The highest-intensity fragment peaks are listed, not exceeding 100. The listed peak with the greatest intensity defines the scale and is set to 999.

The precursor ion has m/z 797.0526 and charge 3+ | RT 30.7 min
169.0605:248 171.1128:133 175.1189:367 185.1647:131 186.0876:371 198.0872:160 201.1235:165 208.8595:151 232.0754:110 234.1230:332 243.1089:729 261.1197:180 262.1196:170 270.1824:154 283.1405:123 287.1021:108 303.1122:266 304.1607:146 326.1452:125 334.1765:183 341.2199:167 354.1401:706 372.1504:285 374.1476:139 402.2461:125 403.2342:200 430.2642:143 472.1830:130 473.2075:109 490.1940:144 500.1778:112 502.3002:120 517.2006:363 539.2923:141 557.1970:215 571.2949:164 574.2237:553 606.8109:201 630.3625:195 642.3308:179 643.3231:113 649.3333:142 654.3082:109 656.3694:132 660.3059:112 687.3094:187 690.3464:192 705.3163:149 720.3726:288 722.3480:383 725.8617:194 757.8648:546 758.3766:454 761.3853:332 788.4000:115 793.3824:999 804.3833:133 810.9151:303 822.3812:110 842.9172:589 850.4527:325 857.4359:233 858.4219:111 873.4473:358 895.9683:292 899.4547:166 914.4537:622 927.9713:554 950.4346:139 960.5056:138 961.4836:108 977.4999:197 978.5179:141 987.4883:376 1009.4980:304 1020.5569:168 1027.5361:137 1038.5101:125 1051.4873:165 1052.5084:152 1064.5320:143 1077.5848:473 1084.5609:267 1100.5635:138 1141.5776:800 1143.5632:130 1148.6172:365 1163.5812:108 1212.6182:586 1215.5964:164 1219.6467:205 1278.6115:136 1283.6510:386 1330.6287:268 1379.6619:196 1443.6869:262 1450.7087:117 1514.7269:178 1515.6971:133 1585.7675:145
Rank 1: EGGQYGLVAAC(cam)AAGGLGHAM(ox)VVER, very strong
Modified residues: carbamidomethylation on C11 and oxidation on M20
Error: +1.9 ppm
Precursor neutral mass: 2388.136 Da
Residues whose order the peaks leave open: E1-Q4
Fragment assignments: 169.0605 is b2-H2O; 171.1128 is int GL; 175.1189 is y1; 186.0876 is int GQ; 232.0754 is int AC(cam); 243.1089 is int GGQ; 270.1824 is int GLV; 303.1122 is int AAC(cam); 304.1607 is y2; 334.1765 is int YGL; 341.2199 is int GLVA; 354.1401 is b4-H2O; 372.1504 is b4; 374.1476 is int AAC(cam)A; 403.2342 is y3; 502.3002 is y4; 517.2006 is b5-H2O; 539.2923 is y11-CH4SO²⁺; 571.2949 is y11²⁺; 574.2237 is b6-H2O; 606.8109 is y12²⁺; 642.3308 is y13²⁺; 649.3333 is y5; 656.3694 is y6-CH4SO; 687.3094 is b7-H2O; 690.3464 is y14-CH4SO²⁺; 705.3163 is b7; 720.3726 is y6; 722.3480 is y14²⁺; 725.8617 is y15-CH4SO²⁺; 757.8648 is y15²⁺; 761.3853 is y16-CH4SO²⁺; 793.3824 is y16²⁺; 804.3833 is b8; 810.9151 is y17-CH4SO²⁺; 842.9172 is y17²⁺; 850.4527 is y8-CH4SO; 857.4359 is y7; 895.9683 is y19-CH4SO²⁺; 899.4547 is y18²⁺; 914.4537 is y8; 927.9713 is y19²⁺; 977.4999 is y20-CH4SO²⁺; 1009.4980 is y20²⁺; 1020.5569 is y10-CH4SO; 1027.5361 is y9; 1064.5320 is y21-H2O²⁺; 1077.5848 is y11-CH4SO; 1084.5609 is y10; 1141.5776 is y11; 1148.6172 is y12-CH4SO; 1212.6182 is y12; 1283.6510 is y13; 1443.6869 is y14; 1514.7269 is y15; 1515.6971 is b17-NH3; 1585.7675 is y16

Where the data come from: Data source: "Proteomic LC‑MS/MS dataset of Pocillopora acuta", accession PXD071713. Origin (species): Pocillopora acuta. The peptides come from proteins digested with trypsin. Instrument used: Q Exactive HF. Fragmentation used: HCD.